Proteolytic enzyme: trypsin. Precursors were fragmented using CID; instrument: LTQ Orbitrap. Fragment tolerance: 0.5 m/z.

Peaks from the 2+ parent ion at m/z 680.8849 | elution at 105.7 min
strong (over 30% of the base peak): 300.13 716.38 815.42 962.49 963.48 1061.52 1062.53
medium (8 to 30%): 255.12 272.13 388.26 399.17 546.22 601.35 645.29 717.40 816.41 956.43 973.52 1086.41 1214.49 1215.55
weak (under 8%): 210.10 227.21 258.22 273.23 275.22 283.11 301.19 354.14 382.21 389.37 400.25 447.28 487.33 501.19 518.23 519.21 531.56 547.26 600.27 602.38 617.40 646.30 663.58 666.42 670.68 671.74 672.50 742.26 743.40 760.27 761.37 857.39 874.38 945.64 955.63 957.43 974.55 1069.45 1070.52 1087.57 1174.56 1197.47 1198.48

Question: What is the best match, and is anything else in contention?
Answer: WLVFVDNVIQK
How sure: confident

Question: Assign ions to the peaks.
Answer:
275.22  y2 +QK
388.26  y3 +I
487.33  y4 +V
601.35  y5 +N
716.38  y6 +D
815.42  y7 +V
962.49  y8 +F
1061.52  y9 +V
300.13  b2 +WL
399.17  b3 +V
546.22  b4 +F
645.29  b5 +V
760.27  b6 +D
874.38  b7 +N
973.52  b8 +V
1086.41  b9 +I
1214.49  b10 +Q
283.11  b2-NH3
382.21  b3-NH3
857.39  b7-NH3
956.43  b8-NH3
1069.45  b9-NH3
272.13  a2
518.23  a4
617.40  a5
389.37  y3 isotope
400.25  b3 isotope
547.26  b4 isotope
602.38  y5 isotope
646.30  b5 isotope
717.40  y6 isotope
761.37  b6 isotope
816.41  y7 isotope
957.43  b8-NH3 isotope
963.48  y8 isotope
974.55  b8 isotope
1062.53  y9 isotope
1070.52  b9-NH3 isotope
1087.57  b9 isotope
1215.55  b10 isotope

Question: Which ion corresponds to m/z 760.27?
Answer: mz=760.27; ion=b6; description=the first 6 residues (WLVFVD), charge 1+

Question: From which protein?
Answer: Kunitz-type trypsin inhibitor-like 2 protein (PIP20-2, O82711, Pisum sativum), residues 121 to 131 (not unique: other genes encoding it, 4).